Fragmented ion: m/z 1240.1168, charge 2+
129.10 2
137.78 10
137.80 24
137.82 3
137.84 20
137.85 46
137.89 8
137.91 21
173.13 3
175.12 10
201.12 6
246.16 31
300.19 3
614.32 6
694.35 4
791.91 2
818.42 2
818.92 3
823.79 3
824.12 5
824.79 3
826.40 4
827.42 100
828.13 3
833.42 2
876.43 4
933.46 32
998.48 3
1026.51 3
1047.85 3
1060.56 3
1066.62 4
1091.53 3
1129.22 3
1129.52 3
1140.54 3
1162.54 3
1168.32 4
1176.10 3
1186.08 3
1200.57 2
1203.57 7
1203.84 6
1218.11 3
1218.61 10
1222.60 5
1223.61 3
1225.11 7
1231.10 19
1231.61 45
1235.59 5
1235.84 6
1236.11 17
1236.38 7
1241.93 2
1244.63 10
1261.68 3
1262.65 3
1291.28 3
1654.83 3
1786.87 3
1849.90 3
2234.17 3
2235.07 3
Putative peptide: SLVQGEPDASSFPSGGLRATFEAR, probability 90%
Calculated mass: 2478.2139 Da | Precursor mass error: +2.1 ppm | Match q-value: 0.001 | Order not shown by the fragments: S1-L2, G5-E6, P7-D8, S10-F12, P13-R18, A19-E22
Marked peaks:
175.12,y1+
246.16,y2+
694.35,y6+
1261.68,y12+
791.91,y15++
827.42,y16++
933.46,y18++
1026.51,y20++
201.12,b2+
300.19,b3+
614.32,b6+
826.40,b8+
833.42,y7-NH3+
1060.56,y10-NH3+
1244.63,y12-NH3+
818.42,y16-H2O++
818.92,y16-NH3++
876.43,y17-NH3++
1200.57,b12-H2O+
173.13,a2+
1231.10,parent-H2O++
1231.61,parent-NH3++

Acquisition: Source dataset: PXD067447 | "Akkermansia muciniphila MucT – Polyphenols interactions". The sample material stems from Akkermansia muciniphila ATCC BAA-835. Experimental condition: strain: MucT (ATCC BAA-835); material: cells; medium: basal medium; treatment: vehicle control; time: 12 h. Enzyme used for proteolysis: trypsin. The instrument was Orbitrap Exploris 480, and the fragmentation method was HCD.